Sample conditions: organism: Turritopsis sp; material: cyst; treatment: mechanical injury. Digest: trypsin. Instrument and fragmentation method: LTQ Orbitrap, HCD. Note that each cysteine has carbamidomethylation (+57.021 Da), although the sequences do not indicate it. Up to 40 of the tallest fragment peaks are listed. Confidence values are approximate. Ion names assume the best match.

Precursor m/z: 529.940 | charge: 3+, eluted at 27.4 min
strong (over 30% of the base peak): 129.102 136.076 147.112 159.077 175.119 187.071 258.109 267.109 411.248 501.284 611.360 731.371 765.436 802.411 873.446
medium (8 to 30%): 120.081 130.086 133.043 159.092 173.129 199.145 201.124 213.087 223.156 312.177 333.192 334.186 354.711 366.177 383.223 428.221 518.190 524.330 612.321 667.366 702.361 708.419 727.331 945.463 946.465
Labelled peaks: 175.119 is y(1) +R; 667.366 is y(6); 334.186 is y(6)²⁺; 267.109 is b(2) +(ac)-SH; 366.177 is b(3) +V
Proposed peptide: (ac)-SHVVQNDVHGLGQR 90%
Modified residues: acetylation on the N-terminus; Formula: C66H106N24O22; Calculated mass: 1586.7914 Da; Bonds covered: 4 of 13; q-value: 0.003; Residues the ladder does not order: S1-H2, V4-V8, H9-Q13